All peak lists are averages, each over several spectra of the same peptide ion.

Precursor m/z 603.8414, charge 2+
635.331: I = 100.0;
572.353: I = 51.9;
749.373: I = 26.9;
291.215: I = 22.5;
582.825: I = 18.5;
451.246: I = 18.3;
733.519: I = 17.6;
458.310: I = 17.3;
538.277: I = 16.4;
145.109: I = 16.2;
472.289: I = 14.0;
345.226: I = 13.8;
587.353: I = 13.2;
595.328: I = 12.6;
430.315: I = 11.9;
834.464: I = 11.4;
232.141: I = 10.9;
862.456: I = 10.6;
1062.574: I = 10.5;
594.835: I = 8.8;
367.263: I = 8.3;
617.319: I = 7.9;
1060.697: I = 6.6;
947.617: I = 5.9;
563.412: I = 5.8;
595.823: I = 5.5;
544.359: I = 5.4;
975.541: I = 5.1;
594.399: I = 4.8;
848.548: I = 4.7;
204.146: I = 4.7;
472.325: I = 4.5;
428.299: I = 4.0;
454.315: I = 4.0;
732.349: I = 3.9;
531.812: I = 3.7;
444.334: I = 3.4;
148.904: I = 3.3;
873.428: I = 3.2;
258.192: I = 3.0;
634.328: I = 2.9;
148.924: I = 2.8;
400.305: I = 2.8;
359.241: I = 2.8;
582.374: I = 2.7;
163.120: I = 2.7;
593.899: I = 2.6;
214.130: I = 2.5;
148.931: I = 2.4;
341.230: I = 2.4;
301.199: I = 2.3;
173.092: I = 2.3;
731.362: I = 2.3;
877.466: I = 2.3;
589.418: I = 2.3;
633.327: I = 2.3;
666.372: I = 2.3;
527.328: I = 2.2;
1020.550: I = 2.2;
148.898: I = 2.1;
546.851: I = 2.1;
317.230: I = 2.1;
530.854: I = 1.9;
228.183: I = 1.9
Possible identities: {"[iTRAQ4plex]-SLLNPSC[Carbamidomethyl]K[iTRAQ4plex]": 0.99}
Modified residues: an iTRAQ 4-plex tag on the N-terminus, carbamidomethylation on C7 and an iTRAQ 4-plex tag on K8
Chemical formula: C46[13C]6H91N13[15N]2O15S
Calculated monoisotopic mass: 1205.6682 Da
Cleavages seen: 7 of 7
Order not shown by the fragments: none
Assignments:
635.331: I = 100.0 (y4);
572.353: I = 51.9 (b4);
749.373: I = 26.9 (y5);
291.215: I = 22.5 (y1);
582.825: I = 18.5 (none);
451.246: I = 18.3 (y2);
733.519: I = 17.6 (none);
458.310: I = 17.3 (b3);
538.277: I = 16.4 (y3);
145.109: I = 16.2 (cleaved tag);
472.289: I = 14.0 (none);
345.226: I = 13.8 (b2);
587.353: I = 13.2 (none);
595.328: I = 12.6 (precursor-NH3^2);
430.315: I = 11.9 (a3);
834.464: I = 11.4 (none);
232.141: I = 10.9 (b1);
862.456: I = 10.6 (y6);
1062.574: I = 10.5 (none);
594.835: I = 8.8 (precursor-H2O^2);
367.263: I = 8.3 (none);
617.319: I = 7.9 (y4-H2O);
1060.697: I = 6.6 (none);
947.617: I = 5.9 (none);
563.412: I = 5.8 (none);
595.823: I = 5.5 (precursor-NH3^2 iso1);
544.359: I = 5.4 (a4);
975.541: I = 5.1 (y7);
594.399: I = 4.8 (none);
848.548: I = 4.7 (none);
204.146: I = 4.7 (a1);
472.325: I = 4.5 (none);
428.299: I = 4.0 (none);
454.315: I = 4.0 (none);
732.349: I = 3.9 (y5-NH3);
531.812: I = 3.7 (none);
444.334: I = 3.4 (none);
148.904: I = 3.3 (none);
873.428: I = 3.2 (none);
258.192: I = 3.0 (none);
634.328: I = 2.9 (none);
148.924: I = 2.8 (none);
400.305: I = 2.8 (none);
359.241: I = 2.8 (none);
582.374: I = 2.7 (none);
163.120: I = 2.7 (none);
593.899: I = 2.6 (none);
214.130: I = 2.5 (none);
148.931: I = 2.4 (none);
341.230: I = 2.4 (none);
301.199: I = 2.3 (none);
173.092: I = 2.3 (none);
731.362: I = 2.3 (y5-H2O);
877.466: I = 2.3 (none);
589.418: I = 2.3 (none);
633.327: I = 2.3 (none);
666.372: I = 2.3 (none);
527.328: I = 2.2 (none);
1020.550: I = 2.2 (none);
148.898: I = 2.1 (none);
546.851: I = 2.1 (none);
317.230: I = 2.1 (a2);
530.854: I = 1.9 (none);
228.183: I = 1.9 (none)

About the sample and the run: Species: Plasmodium falciparum. These are HCD spectra.